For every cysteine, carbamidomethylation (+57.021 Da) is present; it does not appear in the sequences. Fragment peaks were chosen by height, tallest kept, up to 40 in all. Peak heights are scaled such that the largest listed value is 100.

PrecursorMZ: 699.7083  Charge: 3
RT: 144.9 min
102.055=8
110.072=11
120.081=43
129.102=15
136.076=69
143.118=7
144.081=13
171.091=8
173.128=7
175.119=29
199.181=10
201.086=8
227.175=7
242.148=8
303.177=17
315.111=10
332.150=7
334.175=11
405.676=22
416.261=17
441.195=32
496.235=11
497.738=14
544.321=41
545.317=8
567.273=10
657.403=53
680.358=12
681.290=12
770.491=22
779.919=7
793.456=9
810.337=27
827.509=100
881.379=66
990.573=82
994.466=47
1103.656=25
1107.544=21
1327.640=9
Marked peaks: 175.119 = y1 | 303.177 = y2 | 416.261 = y3 | 544.321 = y4 | 657.403 = y5 | 770.491 = y6 | 827.509 = y7 | 990.573 = y8 | 1103.656 = y9 | 315.111 = b3 | 810.337 = b8 | 881.379 = b9 | 994.466 = b10 | 1107.544 = b11 | 1327.640 = b13 | 199.181 = LL-CO internal | 201.086 = AE internal | 227.175 = LL internal | 242.148 = LQ internal | 334.175 = LYG internal | 567.273 = PPTAEA internal | 102.055 = imm. E | 136.076 = imm. Y
Best hit: PGCPPTAEALLYGILQLQR (near certain, 99%)
PTMs: only the fixed ones; Elemental formula: C94H153N25O27S; Precursor error: -2.8 ppm; Matched intensity: 74%; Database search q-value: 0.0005; Protein: NADH dehydrogenase [ubiquinone] iron-sulfur protein 7, mitochondrial (Ndufs7, Q9DC70); Location: 192-210; Species: Mus musculus; Neutral mass: 2096.103 Da

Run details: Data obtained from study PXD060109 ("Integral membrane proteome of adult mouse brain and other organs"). Taxonomy: Mus musculus. The sample: genotype: wild type; material: heart; extract: integral membrane fraction (carbonate-extracted); time: adult. Enzyme used for proteolysis: trypsin.